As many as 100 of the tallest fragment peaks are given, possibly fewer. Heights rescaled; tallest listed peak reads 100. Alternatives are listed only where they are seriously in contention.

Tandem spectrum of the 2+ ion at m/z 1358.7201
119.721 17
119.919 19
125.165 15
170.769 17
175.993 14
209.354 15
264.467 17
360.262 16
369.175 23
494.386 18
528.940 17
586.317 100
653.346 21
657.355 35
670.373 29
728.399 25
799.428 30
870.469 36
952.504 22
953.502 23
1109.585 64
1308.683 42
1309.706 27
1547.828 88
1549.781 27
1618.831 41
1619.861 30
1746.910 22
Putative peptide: DLITNIGSGVGAAPAAGAAPAAAAAAPAAEAK
How sure: high
Matched intensity: 71%
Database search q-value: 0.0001
Precursor neutral mass: 2715.426 Da
Fragment matches:
369.175,internal PAAE
586.317,y6
653.346,b6-NH3
657.355,y7
670.373,b6
728.399,y8
799.428,y9
870.469,y10
952.504,b10-H2O
953.502,b10-NH3
1109.585,y13
1308.683,y16
1547.828,y19
1618.831,y20
1746.910,y22

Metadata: Protease: trypsin. The instrument was Q Exactive, and the fragmentation method was HCD.